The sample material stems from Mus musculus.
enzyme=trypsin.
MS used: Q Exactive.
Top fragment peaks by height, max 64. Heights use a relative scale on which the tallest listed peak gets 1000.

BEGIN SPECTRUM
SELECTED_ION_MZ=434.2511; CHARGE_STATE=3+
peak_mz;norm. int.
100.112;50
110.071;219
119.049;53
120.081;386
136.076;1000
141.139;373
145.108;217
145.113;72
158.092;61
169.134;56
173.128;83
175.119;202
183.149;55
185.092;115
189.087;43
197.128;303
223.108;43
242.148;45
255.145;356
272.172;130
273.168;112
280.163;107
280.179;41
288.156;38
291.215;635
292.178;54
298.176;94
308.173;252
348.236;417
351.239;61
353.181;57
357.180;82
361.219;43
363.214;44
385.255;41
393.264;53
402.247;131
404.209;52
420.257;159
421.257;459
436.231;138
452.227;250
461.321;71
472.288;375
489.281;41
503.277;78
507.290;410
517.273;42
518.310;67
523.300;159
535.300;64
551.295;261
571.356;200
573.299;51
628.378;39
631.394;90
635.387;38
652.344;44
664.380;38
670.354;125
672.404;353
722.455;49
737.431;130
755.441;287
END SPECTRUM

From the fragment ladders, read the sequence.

The 3+ precursor at m/z 434.2511 corresponds to a neutral mass of 1299.731 Da.

y ladder from the C-terminus, baseline water + proton = 19.018:
y1 291.215: +272.197 = K(+144.10)
y2 420.257: +129.042 = E
y3 507.290: +87.033 = S
y4 670.354: +163.064 = Y
Intact peptide (MH+) less the final y ion: 630.38 = an unresolved gap

Stepping through the b ions from the N-terminus, beginning from a proton (1.007):
b1 308.173: +307.166 = Y with the terminal +144.10
b2 421.257: +113.084 = L/I
b3 518.310: +97.053 = P
b4 631.394: +113.084 = L/I

For the matched peptide, [+144.1021]-YLPIYSEK[+144.1021], the calculated mass is 1299.732 Da. The masses do not tell L from I, so that choice is not read from the ladders.

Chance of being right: 0.99
Ion assignments:
m/z 291.22: y1 +K[+144.1021]
m/z 420.26: y2 +E
m/z 507.29: y3 +S
m/z 670.35: y4 +Y
m/z 308.17: b1 +[+144.1021]-Y
m/z 421.26: b2 +L
m/z 518.31: b3 +P
m/z 631.39: b4 +I
m/z 402.25: y2-H2O
m/z 489.28: y3-H2O
m/z 652.34: y4-H2O
m/z 280.18: a1
m/z 393.26: a2
m/z 136.08: Y immonium
m/z 145.11: intact tag